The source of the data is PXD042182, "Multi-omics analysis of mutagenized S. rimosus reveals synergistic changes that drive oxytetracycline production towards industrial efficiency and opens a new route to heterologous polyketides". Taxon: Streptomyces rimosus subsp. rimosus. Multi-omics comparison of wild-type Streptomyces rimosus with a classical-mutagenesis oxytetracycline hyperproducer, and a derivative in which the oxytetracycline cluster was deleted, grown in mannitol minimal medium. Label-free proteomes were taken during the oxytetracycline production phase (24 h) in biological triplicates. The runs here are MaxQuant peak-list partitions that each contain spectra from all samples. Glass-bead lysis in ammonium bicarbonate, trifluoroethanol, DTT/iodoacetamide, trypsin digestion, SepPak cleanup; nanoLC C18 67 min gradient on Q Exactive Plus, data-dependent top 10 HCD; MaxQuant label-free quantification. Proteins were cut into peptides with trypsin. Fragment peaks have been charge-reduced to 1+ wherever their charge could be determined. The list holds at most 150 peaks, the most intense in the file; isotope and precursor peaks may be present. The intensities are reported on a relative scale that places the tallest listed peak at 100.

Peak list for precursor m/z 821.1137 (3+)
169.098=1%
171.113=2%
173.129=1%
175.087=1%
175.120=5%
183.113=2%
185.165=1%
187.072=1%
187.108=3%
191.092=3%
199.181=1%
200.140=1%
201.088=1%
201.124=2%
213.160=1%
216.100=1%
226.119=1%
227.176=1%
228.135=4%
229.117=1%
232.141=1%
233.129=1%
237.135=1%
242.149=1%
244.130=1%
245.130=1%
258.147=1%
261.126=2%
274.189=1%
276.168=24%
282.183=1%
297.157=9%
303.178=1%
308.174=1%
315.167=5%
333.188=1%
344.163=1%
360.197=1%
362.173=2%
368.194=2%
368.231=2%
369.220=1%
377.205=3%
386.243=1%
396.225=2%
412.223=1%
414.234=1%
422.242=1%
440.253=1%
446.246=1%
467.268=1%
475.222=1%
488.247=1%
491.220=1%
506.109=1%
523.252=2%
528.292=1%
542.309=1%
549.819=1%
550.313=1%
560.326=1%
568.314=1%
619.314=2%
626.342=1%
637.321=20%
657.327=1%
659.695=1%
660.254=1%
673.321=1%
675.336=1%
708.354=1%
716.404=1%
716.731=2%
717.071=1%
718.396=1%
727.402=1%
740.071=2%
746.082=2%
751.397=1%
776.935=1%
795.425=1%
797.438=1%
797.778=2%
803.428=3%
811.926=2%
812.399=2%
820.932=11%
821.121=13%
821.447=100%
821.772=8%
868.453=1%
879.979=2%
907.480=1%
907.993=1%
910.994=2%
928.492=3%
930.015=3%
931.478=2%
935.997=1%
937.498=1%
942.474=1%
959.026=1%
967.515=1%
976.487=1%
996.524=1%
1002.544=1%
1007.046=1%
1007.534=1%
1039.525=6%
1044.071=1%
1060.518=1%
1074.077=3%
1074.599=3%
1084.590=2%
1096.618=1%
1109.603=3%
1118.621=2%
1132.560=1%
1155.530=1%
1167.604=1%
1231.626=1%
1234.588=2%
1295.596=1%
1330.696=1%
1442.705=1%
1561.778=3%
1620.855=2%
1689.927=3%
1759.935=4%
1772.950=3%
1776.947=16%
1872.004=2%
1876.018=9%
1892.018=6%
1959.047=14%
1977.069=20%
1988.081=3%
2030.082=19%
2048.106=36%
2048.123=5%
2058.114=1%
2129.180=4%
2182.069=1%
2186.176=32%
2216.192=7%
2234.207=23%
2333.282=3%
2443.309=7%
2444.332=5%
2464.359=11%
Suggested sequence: AGVSVATVSHVLNETRPVRPDTR
Confidence: 99%
Not ruled out: n/a
Theoretical neutral mass: 2460.3197 Da
Precursor mass error: -0.2 ppm
Backbone bonds with an ion: 14 of 22
Organism: Streptomyces rimosus
Precursor neutral mass: 2460.319 Da
Identified fragments:
int. VS-H2O 169.098
int. VA 171.113
int. TV-CO 173.129
y1 175.120
int. TV-H2O 183.113
int. VL-CO 185.165
int. VS 187.108
a3 200.140
int. TV 201.124
int. VL 213.160
int. GVS-H2O 226.119
b3 228.135
int. HV 237.135
int. GVS 244.130
int. SVA 258.147
y2 276.168
b4-H2O 297.157
b4 315.167
a5 386.243
b5-H2O 396.225
y7-NH3^2+ 412.223
b5 414.234
b6-H2O 467.268
y4 488.247
b7-H2O 568.314
y5-H2O 626.342
y12-H2O^2+ 718.396
y12^2+ 727.402
y13^2+ 776.935
y22^3+ 797.438
y22^3+ iso1 797.778
precursor^3+ 821.121
y15-H2O^2+ 879.979
b21-H2O^2+ 1084.590
y14 1689.927
y15-NH3 1759.935
y15 1776.947
y16 1876.018
y17-H2O 1959.047
y17 1977.069
y18-H2O 2030.082
y18 2048.106
y19-H2O 2129.180
b21 2186.176
y20-H2O 2216.192
y20 2234.207
y21 2333.282